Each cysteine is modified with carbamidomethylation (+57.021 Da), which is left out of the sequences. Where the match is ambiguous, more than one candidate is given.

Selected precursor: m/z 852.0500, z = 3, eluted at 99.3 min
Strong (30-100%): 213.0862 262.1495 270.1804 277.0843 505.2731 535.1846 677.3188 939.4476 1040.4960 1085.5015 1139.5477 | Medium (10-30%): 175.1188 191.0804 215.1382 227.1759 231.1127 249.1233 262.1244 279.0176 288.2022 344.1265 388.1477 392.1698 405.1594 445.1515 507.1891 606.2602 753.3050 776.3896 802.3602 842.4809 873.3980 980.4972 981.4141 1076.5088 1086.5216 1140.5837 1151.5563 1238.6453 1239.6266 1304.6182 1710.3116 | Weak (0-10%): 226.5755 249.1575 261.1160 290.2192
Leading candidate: EFEM[Oxidation]WAPDMYVVTYVGDKDSR, 0.90
PTMs: oxidation on M4
Formula: C114H164N26O37S2
Mass error: +3.5 ppm
Bond coverage: 9 of 20
Source protein: Chromodomain-helicase-DNA-binding protein 4 (CHD4, Q14839)
Species: Homo sapiens
Measured neutral mass: 2553.128 Da
Order not shown by the fragments: E1-Y10, G16-D17, K18-D19
Marked peaks:
y1: 175.12
int. PD: 213.09
a2: 249.12
y2: 262.15
int. EM[Oxidation]: 277.08
int. PDM: 344.13
b3-H2O: 388.15
int. M[Oxidation]WA: 405.16
y4: 505.27
int. PDMY: 507.19
b4-H2O: 535.18
int. PDMYV: 606.26
y6: 677.32
y7: 776.39
y8: 939.45
y9: 1040.50
y10: 1139.55
y11: 1238.65

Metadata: Source organism: Homo sapiens. Conditions of this sample: material: cultured cells; fraction: HILIC fraction 10. Digestion enzyme: trypsin. Fragmentation technique: HCD.